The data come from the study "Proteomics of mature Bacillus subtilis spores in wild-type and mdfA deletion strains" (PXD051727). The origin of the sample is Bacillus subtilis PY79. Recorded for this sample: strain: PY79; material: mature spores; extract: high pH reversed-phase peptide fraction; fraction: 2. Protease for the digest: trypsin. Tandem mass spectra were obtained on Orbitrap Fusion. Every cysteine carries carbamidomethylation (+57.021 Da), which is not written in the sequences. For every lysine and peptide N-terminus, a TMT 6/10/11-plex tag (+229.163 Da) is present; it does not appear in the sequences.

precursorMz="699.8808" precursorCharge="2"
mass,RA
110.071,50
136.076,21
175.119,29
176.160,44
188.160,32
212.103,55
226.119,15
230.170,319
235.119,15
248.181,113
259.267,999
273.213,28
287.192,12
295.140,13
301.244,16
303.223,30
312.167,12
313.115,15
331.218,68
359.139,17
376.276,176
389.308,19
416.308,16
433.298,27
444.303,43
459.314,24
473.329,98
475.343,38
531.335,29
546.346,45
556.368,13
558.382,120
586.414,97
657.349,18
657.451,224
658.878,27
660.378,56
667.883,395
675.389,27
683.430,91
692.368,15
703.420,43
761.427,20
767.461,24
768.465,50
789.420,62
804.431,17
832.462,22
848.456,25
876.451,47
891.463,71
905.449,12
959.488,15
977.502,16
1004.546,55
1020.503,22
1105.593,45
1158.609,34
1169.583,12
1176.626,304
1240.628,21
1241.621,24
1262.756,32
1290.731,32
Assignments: 230.170 is intact tag, 303.223 is a1, 331.218 is b1, 376.276 is y1, 416.308 is a2, 444.303 is b2, 459.314 is y2-CH4SO, 531.335 is b3, 546.346 is y3-CH4SO, 660.378 is b4, 667.883 is parent-CH4SO^2, 675.389 is y4-CH4SO, 761.427 is a5, 789.420 is b5, 804.431 is y5-CH4SO, 848.456 is a6, 876.451 is b6, 891.463 is y6-CH4SO, 959.488 is b7-CH4SO, 1004.546 is y7-CH4SO
Call: TLSEESM(+15.99)K
Estimated confidence: fairly high, 90%
Alternative assignments: none close
Monoisotopic mass: 1397.7478 Da
Matched intensity: 34%
Bond coverage: 7 of 7
From protein: N-acetyldiaminopimelate deacetylase (ykuR, O34916)
Residues: 251-258
Organism: Bacillus subtilis
Precursor neutral mass: 1397.747 Da